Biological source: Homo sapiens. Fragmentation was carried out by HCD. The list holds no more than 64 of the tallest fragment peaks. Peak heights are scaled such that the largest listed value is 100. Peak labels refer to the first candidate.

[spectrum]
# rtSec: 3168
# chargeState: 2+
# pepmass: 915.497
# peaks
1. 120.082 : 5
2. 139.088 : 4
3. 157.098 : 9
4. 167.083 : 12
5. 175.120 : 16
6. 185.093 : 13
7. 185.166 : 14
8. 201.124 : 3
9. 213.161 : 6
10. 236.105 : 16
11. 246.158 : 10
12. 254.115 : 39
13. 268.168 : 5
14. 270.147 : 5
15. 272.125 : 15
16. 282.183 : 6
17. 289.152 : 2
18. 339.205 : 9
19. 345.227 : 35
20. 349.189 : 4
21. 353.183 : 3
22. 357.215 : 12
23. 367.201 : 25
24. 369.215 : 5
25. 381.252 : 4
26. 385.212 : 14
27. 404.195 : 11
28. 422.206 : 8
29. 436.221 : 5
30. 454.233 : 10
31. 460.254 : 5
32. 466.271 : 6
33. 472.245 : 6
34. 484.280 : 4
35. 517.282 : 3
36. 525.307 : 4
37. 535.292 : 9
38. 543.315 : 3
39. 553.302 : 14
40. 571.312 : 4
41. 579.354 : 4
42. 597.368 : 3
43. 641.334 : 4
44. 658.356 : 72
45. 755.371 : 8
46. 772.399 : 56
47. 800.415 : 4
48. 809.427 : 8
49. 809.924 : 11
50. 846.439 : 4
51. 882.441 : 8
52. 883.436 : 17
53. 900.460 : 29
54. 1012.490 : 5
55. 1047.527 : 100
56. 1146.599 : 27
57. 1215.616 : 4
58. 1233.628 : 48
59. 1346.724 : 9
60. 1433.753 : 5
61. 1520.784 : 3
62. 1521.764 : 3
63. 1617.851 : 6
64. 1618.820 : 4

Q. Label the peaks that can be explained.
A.
120.082 → immonium F
157.098 → internal PS-CO
167.083 → internal PS-H2O
175.120 → y1+
185.093 → internal PS
185.166 → a2+
201.124 → internal SL
213.161 → b2+
246.158 → y2+
254.115 → internal PSS-H2O
272.125 → internal PSS
345.227 → y3+
385.212 → internal LPSS
460.254 → y4+
466.271 → b5-H2O+
472.245 → internal PSSLS
484.280 → b5+
571.312 → internal PSSLSV
579.354 → b6-H2O+
597.368 → b6+
641.334 → y6-NH3+
658.356 → y6+
755.371 → y7-NH3+
772.399 → y7+
800.415 → y15-H2O++
809.427 → y15++
809.924 → y15++ iso1
882.441 → y8-H2O+
883.436 → y8-NH3+
900.460 → y8+
1047.527 → y9+
1146.599 → y10+
1215.616 → y11-H2O+
1233.628 → y11+
1346.724 → y12+
1433.753 → y13+
1520.784 → y14+

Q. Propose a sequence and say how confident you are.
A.
1) VLPSSLSVFQNPTDVAR | 99%

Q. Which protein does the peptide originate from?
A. Serine/threonine-protein kinase B-raf (BRAF, P15056), residues 130 to 146.

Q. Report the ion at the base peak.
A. At m/z 1047.527 the ion is y9+, which denotes the last 9 residues (FQNPTDVAR), charge 1+.

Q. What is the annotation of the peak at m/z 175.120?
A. Assignment for m/z 175.120: y1+, i.e. the last residue (R), charge 1+.